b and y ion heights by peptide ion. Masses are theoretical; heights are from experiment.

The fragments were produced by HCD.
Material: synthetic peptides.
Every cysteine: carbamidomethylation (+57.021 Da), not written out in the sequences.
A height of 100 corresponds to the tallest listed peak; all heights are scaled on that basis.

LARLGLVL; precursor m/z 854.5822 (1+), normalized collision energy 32
185.128 3 b_2
341.230 26 b_3
454.314 4 b_4
624.419 10 b_6
670.461 4 y_6
723.488 18 b_7
741.498 100 y_7

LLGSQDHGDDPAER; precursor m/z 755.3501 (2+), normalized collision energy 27
175.119 10 y_1
227.175 3 b_2
284.197 2 b_3
304.162 1 y_2
448.696 1 y_8++
472.251 100 y_4
570.239 2 y_10++
587.278 9 y_5
613.755 10 y_11++
614.314 5 b_6
642.266 51 y_12++
698.808 17 y_13++
702.305 4 y_6
751.373 10 b_7
759.327 17 y_7
896.386 14 y_8
923.422 12 b_9
1011.413 9 y_9
1038.449 70 b_10
1139.471 2 y_10
1283.525 9 y_12
1335.581 4 b_13

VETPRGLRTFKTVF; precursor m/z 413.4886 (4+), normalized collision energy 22
166.086 10 y_1
229.118 4 b_2
265.155 1 y_2
441.263 3 y_11+++
455.267 1 b_8++
462.933 2 b_12+++
474.945 39 y_12+++
495.956 1 b_13+++
517.960 100 y_13+++
534.814 1 y_9++
643.372 1 b_11++
693.896 3 b_12++

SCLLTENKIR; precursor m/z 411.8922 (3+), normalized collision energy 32
175.119 25 y_1
208.653 1 y_3++
248.070 36 b_2
265.674 8 y_4++
288.203 19 y_2
330.195 4 y_5++
361.154 6 b_3
380.719 47 y_6++
416.298 11 y_3
437.261 35 y_7++
474.238 1 b_4
493.803 12 y_8++
530.341 40 y_4
573.819 3 y_9++
659.383 39 y_5
760.431 100 y_6
873.515 26 y_7
986.599 1 y_8

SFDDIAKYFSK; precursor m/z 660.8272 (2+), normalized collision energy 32
147.113 32 y_1
234.145 56 y_2
235.108 93 b_2
350.135 38 b_3
372.208 1 y_6++
381.213 34 y_3
428.750 6 y_7++
465.162 74 b_4
486.263 20 y_8++
543.777 48 y_9++
544.277 78 y_4
578.246 11 b_5
617.311 30 y_10++
649.283 8 b_6
672.372 38 y_5
743.409 100 y_6
777.378 3 b_7
856.493 31 y_7
940.441 17 b_8
971.520 34 y_8
1086.547 81 y_9
1174.542 3 b_10
1233.615 1 y_10

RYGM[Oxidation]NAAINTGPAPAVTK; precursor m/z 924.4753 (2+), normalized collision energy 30
147.113 15 y_1
248.160 53 y_2
347.229 22 y_3
515.319 100 y_5
554.764 2 b_10++
583.275 7 b_11++
631.801 6 b_12++
667.320 9 b_13++
683.409 10 y_7
709.309 3 b_6
715.846 7 b_14++
740.430 12 y_8
751.364 4 b_15++
780.346 9 b_7
841.478 7 y_9
955.521 9 y_10
1007.473 12 b_9
1108.520 12 b_10
1165.542 28 b_11
1333.632 45 b_13
1600.790 4 b_16

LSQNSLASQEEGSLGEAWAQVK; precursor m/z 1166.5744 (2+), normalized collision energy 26
147.113 10 y_1
246.181 29 y_2
329.182 8 b_3
374.240 39 y_3
443.225 24 b_4
445.277 61 y_4
530.257 14 b_5
631.356 49 y_5
643.341 15 b_6
702.393 49 y_6
714.378 21 b_7
801.410 10 b_8
831.436 22 y_7
845.408 16 y_16++
888.457 80 y_8
929.469 19 b_9
1001.541 31 y_9
1058.511 25 b_10
1088.573 24 y_10
1110.032 11 y_21++
1145.595 78 y_11
1187.554 18 b_11
1274.638 48 y_12
1403.680 54 y_13
1618.771 100 y_15
1689.808 66 y_16
1802.892 18 y_17

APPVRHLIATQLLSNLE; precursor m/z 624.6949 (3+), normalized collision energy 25
148.060 35 y_1
169.097 4 b_2
261.145 24 y_2
266.150 1 b_3
329.693 1 b_6++
365.218 1 b_4
375.187 3 y_3
386.235 3 b_7++
442.777 4 b_8++
462.219 5 y_4
478.295 3 b_9++
521.319 1 b_5
528.819 2 b_10++
575.304 1 y_5
592.849 39 b_11++
649.391 100 b_12++
658.378 1 b_6
688.388 1 y_6
705.933 56 b_13++
749.449 25 b_14++
771.462 3 b_7
806.470 80 b_15++
852.494 2 y_15++
863.012 33 b_16++
884.547 4 b_8
955.584 2 b_9
1056.631 1 b_10
1184.690 1 b_11
1297.774 1 b_12

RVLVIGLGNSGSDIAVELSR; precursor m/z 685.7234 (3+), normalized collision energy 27
175.119 10 y_1
262.151 12 y_2
319.721 7 b_6++
375.235 15 y_3
468.329 25 b_4
504.278 36 y_4
505.311 31 b_10++
581.413 37 b_5
603.346 53 y_5
634.852 17 b_13++
638.435 36 b_6
674.383 100 y_6
691.394 10 b_14++
726.912 8 b_15++
751.519 40 b_7
787.467 20 y_7
808.540 23 b_8
902.494 27 y_8
922.583 14 b_9
989.526 18 y_9
1046.548 31 y_10
1133.580 12 y_11
1268.696 18 b_13